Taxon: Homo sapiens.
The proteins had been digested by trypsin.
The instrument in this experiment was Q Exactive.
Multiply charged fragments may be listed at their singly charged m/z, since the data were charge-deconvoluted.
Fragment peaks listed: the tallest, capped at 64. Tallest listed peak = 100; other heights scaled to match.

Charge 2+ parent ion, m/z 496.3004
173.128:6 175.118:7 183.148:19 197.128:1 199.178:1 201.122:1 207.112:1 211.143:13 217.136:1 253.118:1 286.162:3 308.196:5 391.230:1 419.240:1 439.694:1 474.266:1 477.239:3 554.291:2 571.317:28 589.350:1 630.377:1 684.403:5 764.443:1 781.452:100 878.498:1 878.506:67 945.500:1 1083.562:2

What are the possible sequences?
1. LPPLPAVER (0.99)

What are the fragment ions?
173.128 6 unassigned
175.118 7 y1
183.148 19 a2
197.128 1 unassigned
199.178 1 unassigned
201.122 1 unassigned
207.112 1 unassigned
211.143 13 b2
217.136 1 unassigned
253.118 1 unassigned
286.162 3 y5 2+
308.196 5 b3
391.230 1 y7 2+
419.240 1 unassigned
439.694 1 unassigned
474.266 1 y4
477.239 3 unassigned
554.291 2 y5-NH3
571.317 28 y5
589.350 1 unassigned
630.377 1 unassigned
684.403 5 y6
764.443 1 unassigned
781.452 100 y7
878.498 1 unassigned
878.506 67 y8
945.500 1 unassigned
1083.562 2 unassigned

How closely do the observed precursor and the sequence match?
0.0 ppm, based on a calculated m/z of 496.3004.

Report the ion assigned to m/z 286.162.
The peak at m/z 286.162 comes from y5 2+, that is, the last 5 residues (PAVER), charge 2+.